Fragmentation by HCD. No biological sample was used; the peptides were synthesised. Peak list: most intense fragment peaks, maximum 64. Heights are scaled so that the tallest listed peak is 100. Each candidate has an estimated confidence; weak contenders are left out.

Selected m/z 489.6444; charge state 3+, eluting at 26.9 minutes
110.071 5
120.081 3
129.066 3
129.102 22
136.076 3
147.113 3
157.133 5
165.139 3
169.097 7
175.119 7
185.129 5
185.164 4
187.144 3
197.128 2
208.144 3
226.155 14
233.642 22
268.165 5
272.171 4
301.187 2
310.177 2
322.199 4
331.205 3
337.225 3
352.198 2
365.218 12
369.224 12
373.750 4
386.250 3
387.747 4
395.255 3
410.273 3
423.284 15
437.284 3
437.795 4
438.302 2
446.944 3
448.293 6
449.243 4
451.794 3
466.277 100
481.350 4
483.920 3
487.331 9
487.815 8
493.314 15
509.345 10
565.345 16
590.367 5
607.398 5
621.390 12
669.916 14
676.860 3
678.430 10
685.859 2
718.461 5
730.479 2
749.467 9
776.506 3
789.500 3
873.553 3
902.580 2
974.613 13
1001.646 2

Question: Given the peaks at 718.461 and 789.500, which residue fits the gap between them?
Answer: Here the gap is 71.039, a match for alanine (A) with its residue mass of 71.037.

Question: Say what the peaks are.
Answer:
157.133 int. AL-CO
169.097 int. PA
175.119 y1
185.129 int. AL
197.128 int. VP
208.144 b2-H2O
226.155 b2
233.642 y4++
268.165 int. PAV
272.171 y2
331.205 y6-NH3++
352.198 y3-NH3
365.218 int. PPAV
369.224 y3
386.250 b8-H2O++
395.255 b8++
410.273 int. PKAL
446.944 y13+++
451.794 b9++
466.277 y4
487.815 y9++
493.314 b5
509.345 int. PKALV
565.345 y5
590.367 b6
621.390 y12++
669.916 y13++
678.430 y6
718.461 b7
749.467 y7
789.500 b8
902.580 b9
974.613 y9
1001.646 b10

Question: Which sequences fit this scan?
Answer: KPPAVPKALVPPPR
Estimated probability: 0.99